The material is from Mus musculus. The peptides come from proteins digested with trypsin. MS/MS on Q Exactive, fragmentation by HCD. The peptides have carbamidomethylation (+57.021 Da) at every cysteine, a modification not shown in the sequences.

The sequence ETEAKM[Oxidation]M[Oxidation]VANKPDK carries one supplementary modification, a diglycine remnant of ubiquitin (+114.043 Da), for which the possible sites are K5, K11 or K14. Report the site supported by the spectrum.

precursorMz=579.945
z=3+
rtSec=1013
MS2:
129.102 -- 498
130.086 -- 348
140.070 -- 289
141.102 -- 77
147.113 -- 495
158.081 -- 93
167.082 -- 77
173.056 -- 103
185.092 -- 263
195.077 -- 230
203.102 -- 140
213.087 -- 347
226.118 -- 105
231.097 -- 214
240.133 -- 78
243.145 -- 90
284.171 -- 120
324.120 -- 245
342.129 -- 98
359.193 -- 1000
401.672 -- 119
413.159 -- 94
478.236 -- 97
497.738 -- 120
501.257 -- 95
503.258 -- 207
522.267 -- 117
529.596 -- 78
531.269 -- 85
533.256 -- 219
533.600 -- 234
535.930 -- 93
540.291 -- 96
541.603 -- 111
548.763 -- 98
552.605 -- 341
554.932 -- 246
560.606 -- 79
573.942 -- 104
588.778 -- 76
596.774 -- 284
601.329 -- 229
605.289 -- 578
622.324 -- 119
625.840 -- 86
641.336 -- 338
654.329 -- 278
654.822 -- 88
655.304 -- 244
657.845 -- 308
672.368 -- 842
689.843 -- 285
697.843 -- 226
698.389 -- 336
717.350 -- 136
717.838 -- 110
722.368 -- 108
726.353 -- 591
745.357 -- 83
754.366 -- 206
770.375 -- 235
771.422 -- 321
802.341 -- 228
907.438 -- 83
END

The position is K5, as in ETEAK[GG]M[Oxidation]M[Oxidation]VANKPDK. The ions y9(2+) at 533.256 and y6 at 672.368 fit K5 and not K11. Take y1 at 147.113, y3 at 359.193 and y6 at 672.368: this evidence fits K5 and not K14.

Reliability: very strong, 99%
Peak assignments:
- y3, 359.193
- y6, 672.368
- y1-H2O, 129.102
- y1, 147.113
- y1-NH3, 130.086
- b2-H2O, 213.087
- y11-CH4SO(2+), 657.845
- y11(2+), 689.843
- y10(2+), 654.329
- b5-H2O, 655.304
- y5, 601.329
- b6-H2O, 802.341
- y9(2+), 533.256
- b2, 231.097
- y12(2+), 754.366
- a2, 203.102
- b6-H2O(2+), 401.672
- y10-CH4SO(2+), 622.324
- y12-CH4SO(2+), 722.368
- parent-H2O(3+), 573.942
- b3-H2O, 342.129
- y9-CH4SO(2+), 501.257
- int(NK), 243.145
- y12-H2O(2+), 745.357